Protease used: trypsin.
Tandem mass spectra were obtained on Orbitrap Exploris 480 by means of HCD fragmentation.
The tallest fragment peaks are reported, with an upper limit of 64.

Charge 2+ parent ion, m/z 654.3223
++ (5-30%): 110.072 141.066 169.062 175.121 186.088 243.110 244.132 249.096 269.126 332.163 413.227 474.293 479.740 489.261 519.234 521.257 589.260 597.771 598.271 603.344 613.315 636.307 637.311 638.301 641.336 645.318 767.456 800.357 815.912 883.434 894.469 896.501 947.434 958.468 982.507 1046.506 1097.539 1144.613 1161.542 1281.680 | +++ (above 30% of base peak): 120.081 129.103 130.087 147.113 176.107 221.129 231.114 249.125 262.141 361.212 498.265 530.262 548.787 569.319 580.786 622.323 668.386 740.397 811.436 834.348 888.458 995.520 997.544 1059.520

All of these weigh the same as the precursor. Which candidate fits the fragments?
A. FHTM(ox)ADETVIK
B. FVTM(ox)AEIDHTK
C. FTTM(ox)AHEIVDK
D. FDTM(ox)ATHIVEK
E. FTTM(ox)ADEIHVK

(C)
Matching the b and y ions to the spectrum gives 3 for A, 3 for B, 17 for C, 3 for D and 10 for E.

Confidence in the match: 0.99
Ion assignments: 147.113 is y1; 262.141 is y2; 361.212 is y3; 474.293 is y4; 603.344 is y5; 740.397 is y6; 811.436 is y7; 958.468 is y8; 479.740 is y8++; 1059.520 is y9; 530.262 is y9++; 580.786 is y10++; 249.125 is b2; 834.348 is b7; 947.434 is b8; 1046.506 is b9; 1161.542 is b10; 129.103 is y1-H2O; 130.087 is y1-NH3; 244.132 is y2-H2O; 894.469 is y8-CH4SO; 995.520 is y9-CH4SO; 498.265 is y9-CH4SO++; 521.257 is y9-H2O++; 548.787 is y10-CH4SO++; 231.114 is b2-H2O; 332.163 is b3-H2O; 883.434 is b8-CH4SO; 982.507 is b9-CH4SO; 1097.539 is b10-CH4SO; 221.129 is a2; 622.323 is p-CH4SO++; 645.318 is p-H2O++; 110.072 is immonium H; 120.081 is immonium F
Likely also present: ANGAQTHHFTEVVGVHTR, charge 3, m/z 654.33; its peaks: 175.121 is y1; 186.088 is b2; 243.110 is b3; 413.227 is y3; 569.319 is y5; 668.386 is y6; 767.456 is y7; 896.501 is y8; 997.544 is y9; 1144.613 is y10; 1281.680 is y11